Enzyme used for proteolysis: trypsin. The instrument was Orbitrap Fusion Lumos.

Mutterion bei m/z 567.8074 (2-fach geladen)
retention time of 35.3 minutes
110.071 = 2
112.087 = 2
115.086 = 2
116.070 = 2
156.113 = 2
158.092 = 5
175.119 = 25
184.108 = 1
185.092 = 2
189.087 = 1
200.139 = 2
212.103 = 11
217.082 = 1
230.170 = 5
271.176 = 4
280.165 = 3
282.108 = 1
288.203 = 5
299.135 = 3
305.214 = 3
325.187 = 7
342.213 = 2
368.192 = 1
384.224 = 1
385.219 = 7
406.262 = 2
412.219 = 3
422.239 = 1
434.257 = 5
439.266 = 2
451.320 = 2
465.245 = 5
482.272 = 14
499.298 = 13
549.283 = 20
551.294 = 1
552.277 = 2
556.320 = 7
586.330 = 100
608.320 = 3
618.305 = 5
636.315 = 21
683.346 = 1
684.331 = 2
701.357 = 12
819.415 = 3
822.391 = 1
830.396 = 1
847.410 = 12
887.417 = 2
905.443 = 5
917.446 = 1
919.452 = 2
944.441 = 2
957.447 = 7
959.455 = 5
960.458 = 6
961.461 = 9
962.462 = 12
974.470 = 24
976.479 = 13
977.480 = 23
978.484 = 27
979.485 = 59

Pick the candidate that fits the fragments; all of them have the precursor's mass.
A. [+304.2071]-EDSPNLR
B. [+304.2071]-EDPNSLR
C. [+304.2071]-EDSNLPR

It's A: [+304.2071]-EDSPNLR.

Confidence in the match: confident
Ions assigned: 586.33 y5 | 175.12 y1 | 636.32 b3 | 549.28 b2 | 482.27 y4-NH3 | 499.30 y4 | 847.41 b5 | 701.36 y6 | 212.10 int(PN) | 385.22 y3-NH3 | 325.19 int(PNL) | 618.31 b3-H2O | 288.20 y2 | 158.09 y1-NH3 | 434.26 b1 | 271.18 y2-NH3 | 299.14 int(SPN) | 305.21 whole tag | 819.42 a5 | 608.32 a3 | 412.22 int(SPNL) | 185.09 int(SP) | 684.33 y6-NH3 | 406.26 a1 | 112.09 immonium R-NH3 | 184.11 int(PN-CO) | 683.35 y6-H2O